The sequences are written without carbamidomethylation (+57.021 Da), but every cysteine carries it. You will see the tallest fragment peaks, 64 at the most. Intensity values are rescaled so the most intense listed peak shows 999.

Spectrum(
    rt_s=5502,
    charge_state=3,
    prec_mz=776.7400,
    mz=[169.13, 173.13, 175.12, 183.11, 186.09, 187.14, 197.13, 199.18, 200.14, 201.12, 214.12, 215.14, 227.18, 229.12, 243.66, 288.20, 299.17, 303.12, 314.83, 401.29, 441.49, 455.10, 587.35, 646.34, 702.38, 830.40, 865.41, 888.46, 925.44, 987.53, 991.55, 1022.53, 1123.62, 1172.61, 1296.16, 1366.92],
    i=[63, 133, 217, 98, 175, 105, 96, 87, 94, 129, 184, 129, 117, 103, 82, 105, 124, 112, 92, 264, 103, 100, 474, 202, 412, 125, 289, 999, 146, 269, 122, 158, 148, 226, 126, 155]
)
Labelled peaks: {"y1": 175.12, "y2": 288.20, "y3": 401.29, "y5": 587.35, "y6": 702.38, "y7": 888.46, "y8": 987.53, "y10": 1172.61, "b2": 214.12, "b8-NH3": 925.44, "internal-LS-CO": 173.13, "internal-LS-H2O": 183.11, "internal-GQ": 186.09, "internal-LT-CO": 187.14, "internal-LT-H2O": 197.13, "internal-IL-CO": 199.18, "internal-LS": 201.12, "internal-LT": 215.14, "internal-IL": 227.18, "internal-DL": 229.12, "internal-LGQ": 299.17}
Candidates, best first:
- VNWNLSDLTLGQVWDADILR, probable
Modifications: none; Elemental formula: C105H162N28O32; Monoisotopic mass: 2327.1910 Da; Observed mass: 2327.198 Da

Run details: The protein sample was treated with trypsin for digestion. The data were collected using HCD fragmentation.